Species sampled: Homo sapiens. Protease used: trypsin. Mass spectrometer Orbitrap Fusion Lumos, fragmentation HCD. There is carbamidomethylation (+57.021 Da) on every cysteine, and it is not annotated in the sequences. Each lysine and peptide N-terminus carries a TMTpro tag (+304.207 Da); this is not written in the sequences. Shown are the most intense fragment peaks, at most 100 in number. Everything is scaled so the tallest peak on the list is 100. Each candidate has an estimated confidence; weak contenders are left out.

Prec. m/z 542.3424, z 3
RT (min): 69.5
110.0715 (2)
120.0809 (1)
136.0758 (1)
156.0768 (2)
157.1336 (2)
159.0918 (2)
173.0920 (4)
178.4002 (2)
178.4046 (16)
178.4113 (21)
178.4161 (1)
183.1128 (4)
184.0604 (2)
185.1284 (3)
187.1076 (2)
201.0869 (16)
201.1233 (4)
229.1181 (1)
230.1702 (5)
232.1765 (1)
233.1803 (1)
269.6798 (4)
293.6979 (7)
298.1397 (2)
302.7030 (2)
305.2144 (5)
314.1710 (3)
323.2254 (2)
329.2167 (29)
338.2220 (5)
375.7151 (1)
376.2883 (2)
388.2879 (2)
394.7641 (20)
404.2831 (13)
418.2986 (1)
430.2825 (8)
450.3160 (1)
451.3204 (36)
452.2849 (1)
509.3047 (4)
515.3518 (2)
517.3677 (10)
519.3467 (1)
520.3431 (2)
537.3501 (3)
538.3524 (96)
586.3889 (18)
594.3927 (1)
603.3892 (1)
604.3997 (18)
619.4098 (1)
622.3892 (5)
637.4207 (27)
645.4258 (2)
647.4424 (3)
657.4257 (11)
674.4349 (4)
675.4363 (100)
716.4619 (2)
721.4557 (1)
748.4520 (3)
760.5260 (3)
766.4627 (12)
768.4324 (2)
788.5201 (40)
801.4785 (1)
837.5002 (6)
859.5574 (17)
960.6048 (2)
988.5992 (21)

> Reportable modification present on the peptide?
No modification to report.

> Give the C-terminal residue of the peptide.
Lysine, written K.

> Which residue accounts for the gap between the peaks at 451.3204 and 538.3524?
They sit 87.0320 apart, and that matches serine (S) (residue mass 87.0320).

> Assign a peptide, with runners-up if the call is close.
- VISALAEVSK [confident]

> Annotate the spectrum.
{"y1 +K": 451.3204, "y2 +S": 538.3524, "y2^2": 269.6798, "y3 +V": 637.4207, "y4 +E": 766.4627, "y5 +A": 837.5002, "b1 +V": 404.2831, "b2 +I": 517.3677, "b3 +S": 604.3997, "b4 +A": 675.4363, "b5 +L": 788.5201, "b6 +A": 859.5574, "b7 +E": 988.5992, "y2-H2O": 520.3431, "y3-H2O": 619.4098, "y4-H2O": 748.4520, "b3-H2O": 586.3889, "b4-H2O": 657.4257, "a1": 376.2883, "a4": 647.4424, "a5": 760.5260, "a7": 960.6048, "internal AL-CO": 157.1336, "internal AE-CO": 173.0920, "internal IS-H2O": 183.1128, "internal AL": 185.1284, "internal VS": 187.1076, "internal AE": 201.0869, "internal IS": 201.1233, "internal EV": 229.1181, "internal LAE": 314.1710, "whole tag": 305.2144}

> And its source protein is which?
Isoform 2 of Kinesin-like protein KIF1B (KIF1B, O60333-2), residues 281 to 290; the same sequence is also encoded elsewhere (other genes: 1).